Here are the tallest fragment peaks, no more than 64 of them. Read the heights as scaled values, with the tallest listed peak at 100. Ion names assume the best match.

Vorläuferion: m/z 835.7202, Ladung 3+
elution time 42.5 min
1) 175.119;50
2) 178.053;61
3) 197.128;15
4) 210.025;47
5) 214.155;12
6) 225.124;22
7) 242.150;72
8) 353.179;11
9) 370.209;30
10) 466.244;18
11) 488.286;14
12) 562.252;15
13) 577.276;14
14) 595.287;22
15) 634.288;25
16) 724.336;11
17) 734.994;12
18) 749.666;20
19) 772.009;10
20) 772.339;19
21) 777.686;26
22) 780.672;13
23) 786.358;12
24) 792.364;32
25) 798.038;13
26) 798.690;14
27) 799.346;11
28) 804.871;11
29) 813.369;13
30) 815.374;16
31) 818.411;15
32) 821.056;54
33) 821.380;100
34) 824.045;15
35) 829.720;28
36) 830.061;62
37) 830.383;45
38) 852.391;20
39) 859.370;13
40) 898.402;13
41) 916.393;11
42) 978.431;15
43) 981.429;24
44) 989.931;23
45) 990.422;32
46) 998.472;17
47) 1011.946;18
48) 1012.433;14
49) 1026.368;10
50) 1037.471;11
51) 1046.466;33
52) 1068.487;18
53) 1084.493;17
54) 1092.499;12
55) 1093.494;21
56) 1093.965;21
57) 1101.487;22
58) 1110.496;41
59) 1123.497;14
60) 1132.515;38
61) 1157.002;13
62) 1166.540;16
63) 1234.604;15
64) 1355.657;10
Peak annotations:
m/z 175.119: y(1) +R
m/z 466.244: y(3) +YQ
m/z 595.287: y(4) +E
m/z 724.336: y(5) +E
m/z 852.391: y(6) +Q
m/z 1011.946: y(15)^2
m/z 1068.487: y(16)^2 +L
m/z 1132.515: y(17)^2 +Q
m/z 798.038: y(18)^3 +Q
m/z 242.150: b(2) +LQ
m/z 370.209: b(3) +Q
m/z 577.276: y(4)-H2O
m/z 1123.497: y(17)-H2O^2
m/z 225.124: b(2)-NH3
m/z 353.179: b(3)-NH3
m/z 1093.494: b(17)-NH3^2
m/z 214.155: a(2)
m/z 829.720: precursor-H2O^3
m/z 830.061: precursor-NH3^3
ID: LQQLFNHTMFILEQEEYQR and a calcium ion in place of two protons (+37.947 Da), position not fixed by the fragments, probability 0.40
Precursor neutral mass: 2504.139 Da

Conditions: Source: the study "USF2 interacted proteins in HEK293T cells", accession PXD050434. organism=Homo sapiens. Sample conditions: strain: HEK293T; material: cells; genotype: overexpression of GFP-USF2; treatment: GFP-Trap pull-down (bait GFP-USF2); extract: GFP-Trap eluate. Peptides were generated by digestion with trypsin. The fragmentation method was HCD, and the measurements were made on Orbitrap Exploris 240.